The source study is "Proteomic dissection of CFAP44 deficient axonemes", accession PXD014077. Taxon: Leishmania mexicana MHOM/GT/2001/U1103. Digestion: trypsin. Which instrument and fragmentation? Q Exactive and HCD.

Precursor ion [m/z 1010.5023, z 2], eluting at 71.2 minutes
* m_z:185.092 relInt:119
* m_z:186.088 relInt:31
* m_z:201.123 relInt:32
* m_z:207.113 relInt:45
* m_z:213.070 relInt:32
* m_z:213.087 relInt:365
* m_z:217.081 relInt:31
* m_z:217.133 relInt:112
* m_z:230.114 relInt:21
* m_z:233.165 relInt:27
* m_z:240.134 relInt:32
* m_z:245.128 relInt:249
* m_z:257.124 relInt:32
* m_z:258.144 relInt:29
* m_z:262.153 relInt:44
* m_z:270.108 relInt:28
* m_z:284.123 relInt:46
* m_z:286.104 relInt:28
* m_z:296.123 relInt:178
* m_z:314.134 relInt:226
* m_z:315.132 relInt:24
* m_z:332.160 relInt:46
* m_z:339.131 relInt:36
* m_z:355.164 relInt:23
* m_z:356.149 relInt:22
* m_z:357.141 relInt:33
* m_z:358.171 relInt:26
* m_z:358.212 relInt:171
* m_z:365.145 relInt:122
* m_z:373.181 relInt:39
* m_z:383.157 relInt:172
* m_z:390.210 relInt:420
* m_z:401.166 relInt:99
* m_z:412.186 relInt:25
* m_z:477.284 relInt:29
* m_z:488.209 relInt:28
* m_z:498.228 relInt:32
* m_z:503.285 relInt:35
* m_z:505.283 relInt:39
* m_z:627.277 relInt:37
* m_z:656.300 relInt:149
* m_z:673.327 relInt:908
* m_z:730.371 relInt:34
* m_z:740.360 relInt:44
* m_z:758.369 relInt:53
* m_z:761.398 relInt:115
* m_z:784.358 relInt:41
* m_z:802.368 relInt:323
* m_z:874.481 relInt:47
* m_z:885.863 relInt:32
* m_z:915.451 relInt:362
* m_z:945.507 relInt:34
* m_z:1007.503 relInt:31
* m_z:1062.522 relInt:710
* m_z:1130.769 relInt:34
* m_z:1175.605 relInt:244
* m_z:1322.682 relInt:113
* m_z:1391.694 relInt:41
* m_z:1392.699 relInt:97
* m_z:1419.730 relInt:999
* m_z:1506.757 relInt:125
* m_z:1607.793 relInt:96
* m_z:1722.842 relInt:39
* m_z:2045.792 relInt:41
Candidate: VTPDTSPFLFLEPADQSR
How sure: 0.99
Mods: none
Formula: C91H138N22O30
Calculated monoisotopic mass: 2018.9949 Da
Error: -2.4 ppm
Matched intensity: 82%
Cleavages seen: 13 of 17
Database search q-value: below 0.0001
Measured neutral mass: 2018.990 Da
Residues whose order the peaks leave open: V1-T2, P13-D15, S17-R18
Explained peaks: 262.15 = y2; 390.21 = y3; 673.33 = y6; 802.37 = y7; 915.45 = y8; 1062.52 = y9; 1175.61 = y10; 1322.68 = y11; 1419.73 = y12; 1506.76 = y13; 1607.79 = y14; 1722.84 = y15; 201.12 = b2; 373.18 = y3-NH3; 488.21 = y4-NH3; 656.30 = y6-NH3; 784.36 = y7-H2O; 185.09 = SP internal; 213.09 = PD internal; 217.08 = DT internal; 217.13 = PF-CO internal; 245.13 = PF internal; 284.12 = PAD internal; 296.12 = TPD-H2O internal; 314.13 = TPD internal; 315.13 = ADQ internal; 332.16 = SPF internal; 358.21 = PFL internal; 401.17 = PDTS internal; 412.19 = PADQ internal; 503.29 = LFLE internal; 505.28 = PFLF internal